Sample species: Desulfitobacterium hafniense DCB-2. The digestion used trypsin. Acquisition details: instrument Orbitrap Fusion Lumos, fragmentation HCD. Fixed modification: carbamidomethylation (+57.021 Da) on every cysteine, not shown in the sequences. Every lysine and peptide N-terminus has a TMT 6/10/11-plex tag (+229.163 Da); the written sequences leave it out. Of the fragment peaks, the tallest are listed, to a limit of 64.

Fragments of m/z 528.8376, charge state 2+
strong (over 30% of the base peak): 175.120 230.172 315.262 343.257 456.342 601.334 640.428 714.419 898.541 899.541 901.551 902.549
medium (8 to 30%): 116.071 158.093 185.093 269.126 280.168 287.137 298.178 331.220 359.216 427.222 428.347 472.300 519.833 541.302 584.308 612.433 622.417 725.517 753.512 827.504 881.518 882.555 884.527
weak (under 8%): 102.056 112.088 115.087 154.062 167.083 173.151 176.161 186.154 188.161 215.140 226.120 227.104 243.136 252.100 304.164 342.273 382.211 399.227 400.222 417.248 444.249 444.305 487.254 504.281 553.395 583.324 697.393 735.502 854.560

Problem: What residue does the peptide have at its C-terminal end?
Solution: Arginine, symbol R.

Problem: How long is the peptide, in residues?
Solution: A total of 7 residues.

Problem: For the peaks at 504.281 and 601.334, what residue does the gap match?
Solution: The difference is 97.053, which corresponds to proline (P), residue mass 97.053.

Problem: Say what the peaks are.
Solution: 175.120 y1, 304.164 y2, 417.248 y3, 504.281 y4, 601.334 y5, 714.419 y6, 343.257 b1, 456.342 b2, 553.395 b3, 640.428 b4, 753.512 b5, 882.555 b6, 158.093 y1-NH3, 287.137 y2-NH3, 400.222 y3-NH3, 487.254 y4-NH3, 583.324 y5-H2O, 584.308 y5-NH3, 697.393 y6-NH3, 622.417 b4-H2O, 735.502 b5-H2O, 315.262 a1, 428.347 a2, 612.433 a4, 725.517 a5, 854.560 a6, 519.833 parent-H2O++, 167.083 int(PS-H2O), 185.093 int(PS), 215.140 int(LE-CO), 243.136 int(LE), 280.168 int(LPS-H2O), 298.178 int(LPS), 427.222 int(PSLE), 102.056 immonium E, 112.088 immonium R-NH3, 230.172 tag ion

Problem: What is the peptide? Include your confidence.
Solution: LLPSLER (99%)

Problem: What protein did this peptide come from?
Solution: Phosphoribulokinase/uridine kinase (Dhaf_3054, B8G016), residues 318 to 324.

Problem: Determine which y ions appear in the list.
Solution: y1, y2, y3, y4, y5 and y6.

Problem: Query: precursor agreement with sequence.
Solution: Expected m/z 528.8344; deviation +6.1 ppm.